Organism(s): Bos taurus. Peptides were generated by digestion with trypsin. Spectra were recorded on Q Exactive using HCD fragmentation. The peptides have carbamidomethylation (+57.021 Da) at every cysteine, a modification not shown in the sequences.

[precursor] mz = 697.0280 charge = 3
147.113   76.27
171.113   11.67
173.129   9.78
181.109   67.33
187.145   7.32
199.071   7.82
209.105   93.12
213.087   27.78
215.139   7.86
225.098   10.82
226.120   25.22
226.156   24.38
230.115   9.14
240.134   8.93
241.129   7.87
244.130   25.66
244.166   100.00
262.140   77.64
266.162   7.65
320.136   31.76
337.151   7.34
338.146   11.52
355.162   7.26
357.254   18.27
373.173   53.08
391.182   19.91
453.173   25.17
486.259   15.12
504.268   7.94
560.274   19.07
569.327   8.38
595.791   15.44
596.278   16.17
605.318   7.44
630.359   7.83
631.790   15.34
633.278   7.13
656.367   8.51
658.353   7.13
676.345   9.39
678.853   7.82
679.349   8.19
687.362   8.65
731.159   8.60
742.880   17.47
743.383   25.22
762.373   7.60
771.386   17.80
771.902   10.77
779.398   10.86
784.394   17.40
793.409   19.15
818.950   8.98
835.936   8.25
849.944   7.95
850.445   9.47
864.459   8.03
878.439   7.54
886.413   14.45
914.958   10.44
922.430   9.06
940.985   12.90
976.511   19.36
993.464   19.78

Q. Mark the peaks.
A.
m/z 209.105: b(2)+
m/z 262.140: y(2)+
m/z 147.113: y(1)+
m/z 181.109: a(2)+
m/z 373.173: y(3)-H2O+
m/z 320.136: b(3)-H2O+
m/z 244.130: y(2)-H2O+
m/z 743.383: b(12)++ isotope
m/z 453.173: b(4)+
m/z 391.182: y(3)+
m/z 976.511: y(16)++
m/z 793.409: b(13)++
m/z 742.880: b(12)++
m/z 784.394: b(13)-H2O++
m/z 486.259: y(4)-H2O+
m/z 940.985: y(15)++
m/z 338.146: b(3)+
m/z 850.445: b(14)++ isotope
m/z 676.345: b(6)-H2O+
m/z 230.115: int(QT)
m/z 818.950: y(13)++
m/z 679.349: b(11)++ isotope
m/z 849.944: b(14)++
m/z 504.268: y(4)+
m/z 215.139: int(IT)
m/z 678.853: b(11)++
m/z 878.439: y(7)-H2O+
m/z 605.318: y(5)+
m/z 187.145: int(IT-CO)

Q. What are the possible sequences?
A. {"HAEDKLITREYQTIEDK": 0.99}

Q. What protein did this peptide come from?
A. Alpha-1-acid glycoprotein (ORM1, Q3SZR3), residues 74 to 90 (other genes whose proteins hold it: 1).

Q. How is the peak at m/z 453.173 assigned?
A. Peak at m/z 453.173, assigned b(4)+: the first 4 residues (HAED), charge 1+.

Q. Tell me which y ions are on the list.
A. y1, y2, y3, y4, y5, y13, y15 and y16.

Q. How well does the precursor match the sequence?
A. m/z calculated: 697.0235. Resulting error: +6.4 ppm.